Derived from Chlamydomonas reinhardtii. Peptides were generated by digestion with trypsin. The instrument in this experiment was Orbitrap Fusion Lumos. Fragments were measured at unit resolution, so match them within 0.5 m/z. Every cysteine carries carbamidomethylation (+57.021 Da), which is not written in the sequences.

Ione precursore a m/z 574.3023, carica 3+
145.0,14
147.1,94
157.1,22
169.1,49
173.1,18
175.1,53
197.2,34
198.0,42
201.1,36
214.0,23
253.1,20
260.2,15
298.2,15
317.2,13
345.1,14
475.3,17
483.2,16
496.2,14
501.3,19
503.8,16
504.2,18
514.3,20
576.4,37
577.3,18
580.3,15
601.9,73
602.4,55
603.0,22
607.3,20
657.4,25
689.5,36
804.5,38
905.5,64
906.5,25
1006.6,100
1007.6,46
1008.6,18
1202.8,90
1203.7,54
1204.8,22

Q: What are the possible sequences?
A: SSGSAEPVTTDITSKLK
Probability correct: 99%
Could also be: none found

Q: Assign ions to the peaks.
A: y2 +LK 260.2 | y4 +SK 475.3 | y5 +T 576.4 | y6 +I 689.5 | y7 +D 804.5 | y8 +T 905.5 | y9 +T 1006.6 | y9^2 504.2 | y11 +PV 1202.8 | y11^2 601.9 | b2 +SS 175.1 | y12-H2O^2 657.4 | b2-H2O 157.1 | b3-H2O 214.0 | b6-H2O 501.3 | y1 or a2 147.1 | y5+i 577.3 | y8+i 906.5 | y9+i 1007.6 | y11+i 1203.7

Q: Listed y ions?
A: y2, y4, y5, y6, y7, y8, y9 and y11.

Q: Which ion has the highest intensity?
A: That peak, m/z 1006.6, is y9: the last 9 residues (TTDITSKLK), charge 1+.